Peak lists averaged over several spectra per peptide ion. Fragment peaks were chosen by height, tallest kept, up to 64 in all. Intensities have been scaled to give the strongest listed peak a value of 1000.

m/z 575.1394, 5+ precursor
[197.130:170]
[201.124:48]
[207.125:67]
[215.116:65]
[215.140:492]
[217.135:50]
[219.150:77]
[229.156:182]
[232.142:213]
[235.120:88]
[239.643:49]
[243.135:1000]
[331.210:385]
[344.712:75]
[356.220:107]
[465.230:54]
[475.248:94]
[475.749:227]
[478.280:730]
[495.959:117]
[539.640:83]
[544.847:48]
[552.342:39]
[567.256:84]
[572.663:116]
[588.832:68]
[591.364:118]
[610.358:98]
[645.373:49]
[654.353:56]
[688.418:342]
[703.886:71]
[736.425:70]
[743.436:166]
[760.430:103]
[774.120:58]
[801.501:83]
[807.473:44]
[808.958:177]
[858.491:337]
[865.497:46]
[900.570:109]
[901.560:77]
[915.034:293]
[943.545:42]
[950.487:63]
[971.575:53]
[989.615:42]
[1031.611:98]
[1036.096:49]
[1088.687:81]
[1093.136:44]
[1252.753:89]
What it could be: {"IEIPVLPLRDVVVYPHMVIPLFVGR": 0.99}
Modified residues: none; Monoisotopic mass: 2870.6608 Da; Bond coverage: 12 of 24; Protein: Lon protease (lon, P0A9M0); Residues: 9-33
Fragment annotation: 232.142 y2, 331.210 y3, 478.280 y4, 239.643 y4^2+, 591.364 y5, 688.418 y6, 344.712 y6^2+, 801.501 y7, 900.570 y8, 1031.611 y9, 736.425 y19^3+, 774.120 y20^3+, 243.135 b2, 356.220 b3, 552.342 b5, 1036.096 b18^2+, 215.116 y2-NH3, 215.140 a2, 197.130 internal PV, 207.125 internal PH-CO, 235.120 internal PH, 465.230 internal PHMV, 901.560 y8 isotope

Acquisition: The specimen is from Escherichia coli. Spectra were acquired by HCD fragmentation.